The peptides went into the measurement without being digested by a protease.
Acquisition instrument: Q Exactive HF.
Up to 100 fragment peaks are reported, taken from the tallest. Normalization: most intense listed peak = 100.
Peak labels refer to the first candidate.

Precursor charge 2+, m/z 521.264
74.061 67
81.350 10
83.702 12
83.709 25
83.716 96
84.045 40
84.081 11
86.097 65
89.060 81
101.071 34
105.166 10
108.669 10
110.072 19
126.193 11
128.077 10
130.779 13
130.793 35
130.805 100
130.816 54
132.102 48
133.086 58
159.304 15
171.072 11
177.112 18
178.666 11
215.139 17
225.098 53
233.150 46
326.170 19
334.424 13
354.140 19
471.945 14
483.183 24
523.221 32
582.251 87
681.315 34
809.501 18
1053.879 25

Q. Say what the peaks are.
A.
m/z 582.251: b5
m/z 74.061: imm(T)
m/z 86.097: imm(L/I)
m/z 225.098: b2
m/z 132.102: y1
m/z 233.150: y2
m/z 84.045: imm(E-H2O)
m/z 681.315: b6
m/z 101.071: imm(Q)
m/z 483.183: b4
m/z 354.140: b3
m/z 110.072: imm(H)
m/z 215.139: y2-H2O

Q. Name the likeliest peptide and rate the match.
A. {"SHEEVVQTL": 0.99}

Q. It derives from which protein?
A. Transcriptional regulator QRICH1 (QRICH1, Q2TAL8), residues 371 to 379.

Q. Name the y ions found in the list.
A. y1 and y2.

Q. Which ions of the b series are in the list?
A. b2, b3, b4, b5 and b6.

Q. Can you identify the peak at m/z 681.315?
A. For m/z 681.315, the assignment is b6: the first 6 residues (SHEEVV), charge 1+.